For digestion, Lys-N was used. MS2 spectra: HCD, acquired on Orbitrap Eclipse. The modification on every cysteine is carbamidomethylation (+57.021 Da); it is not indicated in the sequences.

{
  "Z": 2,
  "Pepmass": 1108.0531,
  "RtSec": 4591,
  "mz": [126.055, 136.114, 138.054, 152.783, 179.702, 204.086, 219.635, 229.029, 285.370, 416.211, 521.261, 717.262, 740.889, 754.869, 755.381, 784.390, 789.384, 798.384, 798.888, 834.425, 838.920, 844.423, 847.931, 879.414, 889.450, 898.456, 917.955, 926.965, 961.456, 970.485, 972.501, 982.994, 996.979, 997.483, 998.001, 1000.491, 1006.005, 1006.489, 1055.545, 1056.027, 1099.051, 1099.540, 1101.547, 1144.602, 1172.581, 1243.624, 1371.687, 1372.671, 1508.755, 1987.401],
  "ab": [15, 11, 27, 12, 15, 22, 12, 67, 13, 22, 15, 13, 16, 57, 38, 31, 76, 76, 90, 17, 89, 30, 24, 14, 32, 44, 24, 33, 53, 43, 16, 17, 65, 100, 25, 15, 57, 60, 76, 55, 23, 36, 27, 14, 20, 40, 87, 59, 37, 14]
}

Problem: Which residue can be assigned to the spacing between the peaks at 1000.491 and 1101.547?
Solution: Taking the difference yields 101.056, in agreement with threonine (T), residue mass 101.048.

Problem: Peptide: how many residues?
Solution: Residues: 22.

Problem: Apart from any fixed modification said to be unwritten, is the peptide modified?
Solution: Yes, the peptide is modified: acetylation on the N-terminus.

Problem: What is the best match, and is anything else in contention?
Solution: (ac)-SGQSLTDRITAAQHSVTGSAVS
Assignment confidence: 99%

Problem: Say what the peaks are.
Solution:
ion	m/z
y6	521.261
y9	844.423
b9	1000.491
b10	1101.547
b11	1172.581
b12	1243.624
b13	1371.687
b14	1508.755
b14²⁺	754.869
b15²⁺	798.384
b16²⁺	847.931
b17²⁺	898.456
b18²⁺	926.965
b19²⁺	970.485
b20²⁺	1006.005
b21²⁺	1055.545
y20-NH3²⁺	1006.489
b15-H2O²⁺	789.384
b16-H2O²⁺	838.920
b17-H2O²⁺	889.450
b18-H2O²⁺	917.955
b19-H2O²⁺	961.456
b20-H2O²⁺	996.979
b20-NH3²⁺	997.483
a11	1144.602
p-H2O²⁺	1099.051
p-NH3²⁺	1099.540
b15²⁺ iso1	798.888

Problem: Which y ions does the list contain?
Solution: y6 and y9.

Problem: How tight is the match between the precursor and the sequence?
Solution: Using the theoretical m/z of 1108.0511, one obtains an error of +1.8 ppm.

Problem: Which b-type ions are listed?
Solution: b9, b10, b11, b12, b13, b14, b15, b16, b17, b18, b19, b20 and b21.